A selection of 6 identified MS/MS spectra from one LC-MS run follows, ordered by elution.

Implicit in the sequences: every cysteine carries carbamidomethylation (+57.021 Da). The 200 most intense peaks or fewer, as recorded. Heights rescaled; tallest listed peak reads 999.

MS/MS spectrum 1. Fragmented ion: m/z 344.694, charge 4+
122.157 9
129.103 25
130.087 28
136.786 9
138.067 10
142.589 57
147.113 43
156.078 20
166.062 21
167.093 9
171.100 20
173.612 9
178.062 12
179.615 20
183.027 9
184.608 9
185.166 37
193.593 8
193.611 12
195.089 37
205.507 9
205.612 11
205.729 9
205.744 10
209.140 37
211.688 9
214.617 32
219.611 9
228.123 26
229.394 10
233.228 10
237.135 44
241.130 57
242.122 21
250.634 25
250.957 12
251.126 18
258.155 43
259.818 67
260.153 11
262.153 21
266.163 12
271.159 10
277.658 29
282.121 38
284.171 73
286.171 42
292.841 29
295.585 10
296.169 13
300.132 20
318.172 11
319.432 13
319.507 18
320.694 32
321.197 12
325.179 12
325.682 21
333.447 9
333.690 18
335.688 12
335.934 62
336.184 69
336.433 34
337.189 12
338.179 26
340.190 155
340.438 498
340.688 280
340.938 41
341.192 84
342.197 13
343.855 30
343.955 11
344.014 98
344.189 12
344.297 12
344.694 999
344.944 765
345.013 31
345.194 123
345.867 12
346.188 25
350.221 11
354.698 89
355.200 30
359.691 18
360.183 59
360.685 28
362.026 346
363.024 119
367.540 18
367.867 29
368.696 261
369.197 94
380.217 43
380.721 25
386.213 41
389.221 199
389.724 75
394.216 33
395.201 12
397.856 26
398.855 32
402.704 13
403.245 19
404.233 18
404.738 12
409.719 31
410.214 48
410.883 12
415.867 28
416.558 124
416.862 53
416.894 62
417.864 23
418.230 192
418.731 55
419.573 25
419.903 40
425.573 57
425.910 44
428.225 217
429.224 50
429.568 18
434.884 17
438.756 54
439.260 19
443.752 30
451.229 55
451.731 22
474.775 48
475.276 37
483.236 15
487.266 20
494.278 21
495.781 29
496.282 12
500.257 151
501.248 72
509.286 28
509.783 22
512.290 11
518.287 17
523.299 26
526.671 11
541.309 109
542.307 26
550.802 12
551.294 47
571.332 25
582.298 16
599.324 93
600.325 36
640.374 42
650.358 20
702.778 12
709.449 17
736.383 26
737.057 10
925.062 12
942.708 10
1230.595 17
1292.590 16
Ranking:
1. TRQNVHVLSGHK | very strong, 99%
Fragment annotation:
mz,ion
344.69,p++++
344.94,p++++ 13C
340.44,p-NH3++++
340.69,p-NH3++++ 13C
368.70,b6++
428.23,y4
389.22,y7++
418.23,b7++
340.19,p-H2O++++
500.26,b4
345.19,p++++ 13C2
541.31,y5
369.20,b6++ 13C
599.32,b5
389.72,y7++ 13C
284.17,y2
259.82,y7+++
360.18,b6-NH3++
241.13,b2-NH3
425.57,y11+++
142.59,y2++
418.73,b7++ 13C
438.76,y8++
429.22,y4 13C
410.21,y4-H2O
474.78,b8++
551.29,y10-NH3++
425.91,y11+++ 13C
237.14,internal-VH
147.11,y1
258.16,b2
380.22,y7-H2O++
640.37,y6
386.21,b3
340.94,p-NH3++++ 13C2
282.12,internal-SGH
475.28,b8++ 13C
195.09,internal-GH
209.14,internal-VH-CO
600.33,b5 13C
320.69,y6++
214.62,y4++
409.72,b7-NH3++
292.84,y8+++
495.78,y9++
509.29,b9-H2O++
360.69,b6-NH3++ 13C
130.09,y1-NH3
736.38,b6
523.30,y5-H2O
571.33,a5
380.72,y7-H2O++ 13C
129.10,y1-H2O
250.63,b4++
509.78,b9-H2O++ 13C
242.12,b4-NH3++
262.15,y5-H2O++
487.27,y9-NH3++
171.10,y3++
439.26,y8++ 13C
359.69,b6-H2O++
518.29,b9++
582.30,b5-NH3
483.24,b4-NH3
319.43,y11++++
193.61,b3++
266.16,y2-H2O
550.80,y10-H2O++
321.20,y6++ 13C
496.28,y9++ 13C
395.20,internal-LSGH
260.15,y7+++ 13C
350.22,internal-HVL
205.61,y4-H2O++
271.16,y5++
167.09,internal-GH-CO
184.61,b3-H2O++

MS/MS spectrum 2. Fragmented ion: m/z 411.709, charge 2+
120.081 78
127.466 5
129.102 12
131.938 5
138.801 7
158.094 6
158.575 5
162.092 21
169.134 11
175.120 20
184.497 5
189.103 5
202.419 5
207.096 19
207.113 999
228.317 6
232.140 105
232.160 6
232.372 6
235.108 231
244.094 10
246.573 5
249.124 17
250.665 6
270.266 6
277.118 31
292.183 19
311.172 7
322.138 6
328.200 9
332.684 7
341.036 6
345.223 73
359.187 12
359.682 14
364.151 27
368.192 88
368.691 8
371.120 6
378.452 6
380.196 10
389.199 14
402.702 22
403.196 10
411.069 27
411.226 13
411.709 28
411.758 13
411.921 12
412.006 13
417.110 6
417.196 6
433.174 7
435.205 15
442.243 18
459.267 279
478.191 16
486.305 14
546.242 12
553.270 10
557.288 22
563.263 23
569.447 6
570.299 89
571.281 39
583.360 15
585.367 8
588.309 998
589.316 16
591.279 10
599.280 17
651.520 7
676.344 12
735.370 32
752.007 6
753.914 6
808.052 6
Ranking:
1. SFENLGR | very strong, 99%
Fragment annotation:
mz,ion
207.11,a2
588.31,y5
459.27,y4
235.11,b2
232.14,y2
570.30,y5-H2O
368.19,y6++
120.08,imm(F)
345.22,y3
571.28,y5-NH3
735.37,y6
277.12,internal-FE
411.71,p++
364.15,b3
402.70,p-H2O++
175.12,y1
442.24,y4-NH3
249.12,internal-FE-CO
478.19,b4
589.32,y5 13C
359.68,y6-NH3++
359.19,y6-H2O++
403.20,p-NH3++
244.09,internal-EN
591.28,b5
328.20,y3-NH3
368.69,y6++ 13C
158.09,y1-NH3

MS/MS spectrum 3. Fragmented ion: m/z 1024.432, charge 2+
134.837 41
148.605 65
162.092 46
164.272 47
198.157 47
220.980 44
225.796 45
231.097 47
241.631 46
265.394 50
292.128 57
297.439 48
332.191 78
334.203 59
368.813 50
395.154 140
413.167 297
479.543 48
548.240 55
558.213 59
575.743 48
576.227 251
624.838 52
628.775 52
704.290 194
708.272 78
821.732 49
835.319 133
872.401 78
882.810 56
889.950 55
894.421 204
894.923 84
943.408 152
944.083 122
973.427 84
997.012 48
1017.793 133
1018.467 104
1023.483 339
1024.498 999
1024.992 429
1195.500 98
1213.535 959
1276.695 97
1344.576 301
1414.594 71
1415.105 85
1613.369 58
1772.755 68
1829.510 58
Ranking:
1. [-17.0265]-QATEYQMPEDYFTEQGK | strong, 90%
Fragment annotation:
mz,ion
1213.54,y10
1344.58,y11
413.17,b4
576.23,b5
704.29,b6
395.15,b4-H2O
835.32,b7
1195.50,y10-H2O
872.40,y7
332.19,y3
558.21,b5-H2O
292.13,internal-YQ
231.10,internal-TE

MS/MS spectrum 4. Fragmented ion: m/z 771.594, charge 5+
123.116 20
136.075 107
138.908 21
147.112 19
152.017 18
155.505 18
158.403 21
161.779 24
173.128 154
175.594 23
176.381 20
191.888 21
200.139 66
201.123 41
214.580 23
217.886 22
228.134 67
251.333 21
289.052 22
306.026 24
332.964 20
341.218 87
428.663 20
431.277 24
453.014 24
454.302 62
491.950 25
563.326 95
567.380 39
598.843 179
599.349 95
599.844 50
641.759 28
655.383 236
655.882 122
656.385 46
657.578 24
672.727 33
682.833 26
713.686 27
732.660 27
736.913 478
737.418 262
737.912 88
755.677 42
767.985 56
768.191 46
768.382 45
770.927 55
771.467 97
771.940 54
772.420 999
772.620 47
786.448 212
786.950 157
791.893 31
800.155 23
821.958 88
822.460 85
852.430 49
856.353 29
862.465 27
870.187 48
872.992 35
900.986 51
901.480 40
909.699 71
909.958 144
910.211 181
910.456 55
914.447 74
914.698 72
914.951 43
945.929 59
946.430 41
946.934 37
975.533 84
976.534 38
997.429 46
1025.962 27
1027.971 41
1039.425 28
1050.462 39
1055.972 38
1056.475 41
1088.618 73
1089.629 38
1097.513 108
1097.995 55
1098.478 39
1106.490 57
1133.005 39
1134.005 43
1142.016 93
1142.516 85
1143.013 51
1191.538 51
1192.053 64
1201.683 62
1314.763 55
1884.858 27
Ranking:
1. TVCAELALLHHWSQEDYGTAVYIAPIQEIVDRR | strong, 90%
Fragment annotation:
mz,ion
736.91,y12++
737.42,y12++ 13C
655.38,y11++
786.45,y13++
598.84,y10++
786.95,y13++ 13C
173.13,a2
655.88,y11++ 13C
1097.51,b19-H2O++
136.08,imm(Y)
599.35,y10++ 13C
563.33,y9++
1142.02,b20++
821.96,y14++
1142.52,b20++ 13C
822.46,y14++ 13C
945.93,b16++
1106.49,b19++
767.99,p-H2O^5
1098.00,b19-NH3++
1143.01,b20++ 13C2
1191.54,b21++
900.99,y16++
656.39,y11++ 13C2
768.19,p-NH3^5
946.43,b16++ 13C
201.12,b2
1056.48,b18++ 13C
901.48,y16++ 13C
1133.01,b20-H2O++
1055.97,b18++
946.93,b16++ 13C2

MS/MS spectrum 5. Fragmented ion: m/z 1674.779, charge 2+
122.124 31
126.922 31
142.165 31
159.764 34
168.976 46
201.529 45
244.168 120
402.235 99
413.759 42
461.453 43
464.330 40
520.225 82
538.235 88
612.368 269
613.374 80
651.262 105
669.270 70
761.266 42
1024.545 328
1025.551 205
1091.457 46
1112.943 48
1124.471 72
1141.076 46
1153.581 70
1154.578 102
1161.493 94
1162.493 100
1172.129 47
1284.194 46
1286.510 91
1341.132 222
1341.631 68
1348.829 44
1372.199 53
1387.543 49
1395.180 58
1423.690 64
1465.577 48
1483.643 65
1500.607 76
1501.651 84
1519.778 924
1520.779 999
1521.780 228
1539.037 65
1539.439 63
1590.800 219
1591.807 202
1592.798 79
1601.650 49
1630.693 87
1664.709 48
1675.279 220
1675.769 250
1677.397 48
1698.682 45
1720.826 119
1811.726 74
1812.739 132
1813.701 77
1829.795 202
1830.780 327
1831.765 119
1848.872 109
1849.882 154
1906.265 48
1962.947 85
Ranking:
1. SAMFTMPDQNYTIEEAPPTAEPWEPISAPK | strong, 90%
Fragment annotation:
mz,ion
1520.78,y14 13C
1519.78,y14
1024.55,y9
612.37,y6
1521.78,y14 13C2
1590.80,y15
1025.55,y9 13C
1591.81,y15 13C
1829.80,b16
1849.88,y17 13C
1812.74,b16-NH3
244.17,y2
1848.87,y17
651.26,b6-H2O
402.24,y4
1286.51,b11
538.24,b5
520.23,b5-H2O
613.37,y6 13C
1592.80,y15 13C2
1811.73,b16-H2O
1153.58,y10
669.27,b6
1483.64,b13-NH3
1387.54,b12

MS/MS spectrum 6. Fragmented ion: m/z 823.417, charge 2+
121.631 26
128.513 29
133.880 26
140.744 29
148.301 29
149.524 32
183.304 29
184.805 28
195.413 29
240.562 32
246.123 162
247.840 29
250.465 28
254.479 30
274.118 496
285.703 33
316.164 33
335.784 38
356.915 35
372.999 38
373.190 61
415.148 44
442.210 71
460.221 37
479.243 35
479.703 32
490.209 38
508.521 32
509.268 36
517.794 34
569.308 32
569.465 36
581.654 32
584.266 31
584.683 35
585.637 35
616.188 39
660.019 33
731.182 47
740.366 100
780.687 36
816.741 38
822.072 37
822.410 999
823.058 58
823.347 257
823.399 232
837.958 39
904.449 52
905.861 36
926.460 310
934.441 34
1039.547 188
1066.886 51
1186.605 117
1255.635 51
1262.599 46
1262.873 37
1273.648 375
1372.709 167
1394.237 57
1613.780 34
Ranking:
1. SWVSFISVFDMISK | strong, 90%
Fragment annotation:
mz,ion
274.12,b2
1273.65,y11
926.46,y8
1039.55,y9
1372.71,y12
246.12,a2
1186.61,y10
740.37,y6
442.21,b4-H2O
373.19,b3
1255.64,y11-H2O
460.22,b4

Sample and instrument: The material is from Schizosaccharomyces pombe. Experimental condition: strain: h- cwf28-TAP::KanMX4; genotype: Cwf28 C-terminally TAP-tagged; material: tandem affinity purification eluate from cells; treatment: bait: Cwf28-TAP; medium: YE + 5S, 32 °C; extract: tandem affinity purification, tryptic digest. Digestion: trypsin. Recorded with HCD fragmentation (instrument: LTQ Orbitrap Elite).